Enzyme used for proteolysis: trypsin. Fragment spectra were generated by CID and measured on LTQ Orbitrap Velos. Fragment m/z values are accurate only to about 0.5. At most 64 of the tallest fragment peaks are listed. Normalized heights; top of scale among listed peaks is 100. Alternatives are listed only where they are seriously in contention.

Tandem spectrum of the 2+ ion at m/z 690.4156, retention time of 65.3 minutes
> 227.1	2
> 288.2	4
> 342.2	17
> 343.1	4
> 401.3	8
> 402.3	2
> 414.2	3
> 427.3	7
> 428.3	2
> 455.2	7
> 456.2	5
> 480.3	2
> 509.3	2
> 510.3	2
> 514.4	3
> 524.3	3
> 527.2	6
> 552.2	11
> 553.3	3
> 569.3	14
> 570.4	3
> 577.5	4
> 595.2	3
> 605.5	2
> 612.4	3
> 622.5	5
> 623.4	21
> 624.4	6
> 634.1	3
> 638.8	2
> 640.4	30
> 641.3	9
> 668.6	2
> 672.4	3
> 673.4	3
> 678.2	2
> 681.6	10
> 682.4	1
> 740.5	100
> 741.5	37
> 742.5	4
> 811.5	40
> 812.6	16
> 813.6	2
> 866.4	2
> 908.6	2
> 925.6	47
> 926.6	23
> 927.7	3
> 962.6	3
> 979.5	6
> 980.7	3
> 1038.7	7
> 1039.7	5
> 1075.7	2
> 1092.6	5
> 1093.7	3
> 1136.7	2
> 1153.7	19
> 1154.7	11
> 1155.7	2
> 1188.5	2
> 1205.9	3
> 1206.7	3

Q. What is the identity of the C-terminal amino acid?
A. Arginine (R)

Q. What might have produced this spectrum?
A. LLDLNAPEIIIR, probability 99%

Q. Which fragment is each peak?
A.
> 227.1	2 [b2]
> 288.2	4 [y2]
> 342.2	17 [b3]
> 343.1	4 [unknown]
> 401.3	8 [y3]
> 402.3	2 [y3 M+1]
> 414.2	3 [unknown]
> 427.3	7 [a4]
> 428.3	2 [unknown]
> 455.2	7 [b4]
> 456.2	5 [unknown]
> 480.3	2 [unknown]
> 509.3	2 [unknown]
> 510.3	2 [unknown]
> 514.4	3 [y4]
> 524.3	3 [unknown]
> 527.2	6 [unknown]
> 552.2	11 [b5-NH3]
> 553.3	3 [b5-NH3 M+1]
> 569.3	14 [b5]
> 570.4	3 [b5 M+1]
> 577.5	4 [y10++]
> 595.2	3 [unknown]
> 605.5	2 [unknown]
> 612.4	3 [a6]
> 622.5	5 [b6-H2O]
> 623.4	21 [b6-NH3]
> 624.4	6 [b6-NH3 M+1]
> 634.1	3 [unknown]
> 638.8	2 [unknown]
> 640.4	30 [b6]
> 641.3	9 [b6 M+1]
> 668.6	2 [unknown]
> 672.4	3 [unknown]
> 673.4	3 [unknown]
> 678.2	2 [unknown]
> 681.6	10 [precursor-H2O++]
> 682.4	1 [unknown]
> 740.5	100 [y6]
> 741.5	37 [y6 M+1]
> 742.5	4 [unknown]
> 811.5	40 [y7]
> 812.6	16 [y7 M+1]
> 813.6	2 [unknown]
> 866.4	2 [b8]
> 908.6	2 [unknown]
> 925.6	47 [y8]
> 926.6	23 [y8 M+1]
> 927.7	3 [unknown]
> 962.6	3 [b9-NH3]
> 979.5	6 [b9]
> 980.7	3 [b9 M+1]
> 1038.7	7 [y9]
> 1039.7	5 [y9 M+1]
> 1075.7	2 [b10-NH3]
> 1092.6	5 [b10]
> 1093.7	3 [b10 M+1]
> 1136.7	2 [y10-NH3]
> 1153.7	19 [y10]
> 1154.7	11 [y10 M+1]
> 1155.7	2 [unknown]
> 1188.5	2 [unknown]
> 1205.9	3 [unknown]
> 1206.7	3 [unknown]

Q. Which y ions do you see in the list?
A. y2, y3, y4, y6, y7, y8, y9 and y10.

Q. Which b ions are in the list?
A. b2, b3, b4, b5, b6, b8, b9 and b10.

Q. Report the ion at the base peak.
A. Ion y6 is the peak at m/z 740.5: the last 6 residues (PEIIIR), charge 1+.